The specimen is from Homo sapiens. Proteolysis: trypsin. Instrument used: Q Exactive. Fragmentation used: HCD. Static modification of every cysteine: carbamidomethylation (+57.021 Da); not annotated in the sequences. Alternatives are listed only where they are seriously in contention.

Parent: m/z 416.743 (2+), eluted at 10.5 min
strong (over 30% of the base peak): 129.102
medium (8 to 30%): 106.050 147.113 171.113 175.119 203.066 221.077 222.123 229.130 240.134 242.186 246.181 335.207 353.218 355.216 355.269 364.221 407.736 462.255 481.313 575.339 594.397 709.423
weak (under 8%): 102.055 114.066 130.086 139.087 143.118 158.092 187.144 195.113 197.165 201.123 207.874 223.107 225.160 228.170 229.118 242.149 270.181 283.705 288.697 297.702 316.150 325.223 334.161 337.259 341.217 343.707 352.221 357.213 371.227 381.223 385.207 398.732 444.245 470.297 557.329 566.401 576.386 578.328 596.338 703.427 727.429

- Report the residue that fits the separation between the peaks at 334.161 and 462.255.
  That is a gap of 128.094, so it matches lysine (K) (residue mass 128.095).

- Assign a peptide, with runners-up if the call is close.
  1. EKLKIDS: probable, 95%

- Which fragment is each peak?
  407.736 [precursor-H2O 2+], 575.339 [y5], 240.134 [b2-H2O], 242.186 [int KL], 106.050 [y1], 355.216 [b6-H2O 2+], 462.255 [y4], 353.218 [b3-H2O], 221.077 [y2], 203.066 [y2-H2O], 594.397 [b5-H2O], 364.221 [b6 2+], 481.313 [b4-H2O], 355.269 [int LKI], 709.423 [b6-H2O], 229.118 [int ID], 470.297 [int LKID], 357.213 [int KID], 343.707 [y6-NH3 2+], 102.055 [a1], 352.221 [y6 2+], 557.329 [y5-H2O], 334.161 [y3], 703.427 [y6], 727.429 [b6], 371.227 [b3], 297.702 [b5-H2O 2+], 201.123 [int ID-CO], 444.245 [y4-H2O], 316.150 [y3-H2O]

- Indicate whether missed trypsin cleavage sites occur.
  Number missed: 2, directly after K2 and K4.

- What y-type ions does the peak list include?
  y1, y2, y3, y4, y5 and y6.

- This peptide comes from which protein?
  Apolipoprotein C-I (APOC1, P02654), residues 77 to 83 (shared; other genes: 1).